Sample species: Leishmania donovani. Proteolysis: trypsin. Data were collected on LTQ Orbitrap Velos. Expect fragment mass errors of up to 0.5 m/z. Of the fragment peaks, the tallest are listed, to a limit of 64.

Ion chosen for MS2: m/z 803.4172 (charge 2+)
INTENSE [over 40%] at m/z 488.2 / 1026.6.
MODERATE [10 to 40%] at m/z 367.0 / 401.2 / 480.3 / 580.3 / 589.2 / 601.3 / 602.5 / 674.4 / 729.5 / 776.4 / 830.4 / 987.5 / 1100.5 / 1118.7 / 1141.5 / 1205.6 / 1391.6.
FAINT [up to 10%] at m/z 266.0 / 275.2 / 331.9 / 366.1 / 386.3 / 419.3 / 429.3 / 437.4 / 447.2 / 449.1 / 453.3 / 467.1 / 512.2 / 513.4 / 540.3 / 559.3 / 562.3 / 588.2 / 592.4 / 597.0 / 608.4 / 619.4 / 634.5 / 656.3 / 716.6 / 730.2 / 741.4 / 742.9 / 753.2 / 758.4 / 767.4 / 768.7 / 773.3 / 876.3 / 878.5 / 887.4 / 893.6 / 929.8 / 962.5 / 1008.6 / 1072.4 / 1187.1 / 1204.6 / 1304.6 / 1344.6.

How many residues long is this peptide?
Length: 14 residues.

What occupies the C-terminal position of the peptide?
Arginine [R].

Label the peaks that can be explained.
  401.2 y3 +PER
  488.2 y4 +S
  601.3 y5 +L
  729.5 y6 +Q
  830.4 y7 +T
  1026.6 y9 +PV
  1141.5 y10 +D
  1304.6 y11 +Y
  1391.6 y12 +S
  580.3 b5
  776.4 b7 +PV
  1118.7 b10 +TQL
  1205.6 b11 +S
  1008.6 y9-H2O
  447.2 b4-H2O
  758.4 b7-H2O
  987.5 b9-H2O
  1100.5 b10-H2O
  562.3 b5-H2O or y10-H2O++

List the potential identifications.
ITSYDPVTQLSPER (firm, 99%)

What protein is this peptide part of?
Flagellar attachment zone protein 1 conserved domain-containing protein (CGC20_5430, A0A504XWS4), residues 188 to 201 (other genes whose proteins hold it: 4).

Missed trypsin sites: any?
Missed cleavages: none.

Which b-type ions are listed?
b5, b7, b10 and b11.